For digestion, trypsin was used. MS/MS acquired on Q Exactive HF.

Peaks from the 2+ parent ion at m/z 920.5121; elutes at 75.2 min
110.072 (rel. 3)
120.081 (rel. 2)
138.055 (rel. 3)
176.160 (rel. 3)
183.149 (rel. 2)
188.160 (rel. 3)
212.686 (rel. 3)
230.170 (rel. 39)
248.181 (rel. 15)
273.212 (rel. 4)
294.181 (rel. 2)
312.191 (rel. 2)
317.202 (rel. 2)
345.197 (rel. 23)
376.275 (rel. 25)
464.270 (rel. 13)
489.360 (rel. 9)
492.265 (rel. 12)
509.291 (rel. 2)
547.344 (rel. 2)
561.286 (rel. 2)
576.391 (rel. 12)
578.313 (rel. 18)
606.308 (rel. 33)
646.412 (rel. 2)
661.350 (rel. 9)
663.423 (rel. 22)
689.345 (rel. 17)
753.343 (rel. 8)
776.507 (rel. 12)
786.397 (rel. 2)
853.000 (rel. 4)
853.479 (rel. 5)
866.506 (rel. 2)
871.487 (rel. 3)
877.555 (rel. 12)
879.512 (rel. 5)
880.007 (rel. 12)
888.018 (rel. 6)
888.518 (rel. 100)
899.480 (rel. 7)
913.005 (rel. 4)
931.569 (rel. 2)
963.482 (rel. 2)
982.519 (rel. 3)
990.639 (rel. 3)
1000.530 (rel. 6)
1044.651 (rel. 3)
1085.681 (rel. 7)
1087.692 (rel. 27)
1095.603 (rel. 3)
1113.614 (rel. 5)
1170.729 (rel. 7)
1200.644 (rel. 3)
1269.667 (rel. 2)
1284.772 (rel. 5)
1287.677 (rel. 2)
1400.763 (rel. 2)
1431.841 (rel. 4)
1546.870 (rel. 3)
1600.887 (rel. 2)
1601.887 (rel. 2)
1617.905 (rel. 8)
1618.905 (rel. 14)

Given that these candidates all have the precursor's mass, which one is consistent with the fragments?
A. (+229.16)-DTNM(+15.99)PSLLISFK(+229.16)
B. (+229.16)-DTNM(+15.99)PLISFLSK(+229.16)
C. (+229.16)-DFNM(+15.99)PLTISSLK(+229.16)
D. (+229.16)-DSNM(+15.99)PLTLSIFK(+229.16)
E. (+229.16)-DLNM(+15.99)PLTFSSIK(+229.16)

C, namely (+229.16)-DFNM(+15.99)PLTISSLK(+229.16).

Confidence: 0.99
Assignments: 376.275 = y1+ | 489.360 = y2+ | 576.391 = y3+ | 663.423 = y4+ | 776.507 = y5+ | 877.555 = y6+ | 990.639 = y7+ | 1087.692 = y8+ | 345.197 = b1+ | 492.265 = b2+ | 606.308 = b3+ | 753.343 = b4+ | 963.482 = b6+ | 1170.729 = y9-CH4SO+ | 1284.772 = y10-CH4SO+ | 1431.841 = y11-CH4SO+ | 689.345 = b4-CH4SO+ | 786.397 = b5-CH4SO+ | 899.480 = b6-CH4SO+ | 1000.530 = b7-CH4SO+ | 1113.614 = b8-CH4SO+ | 1200.644 = b9-CH4SO+ | 1287.677 = b10-CH4SO+ | 1400.763 = b11-CH4SO+ | 317.202 = a1+ | 464.270 = a2+ | 578.313 = a3+ | 888.518 = parent-CH4SO++ | 294.181 = internal PLT-H2O | 312.191 = internal PLT | 120.081 = imm(F) | 230.170 = whole tag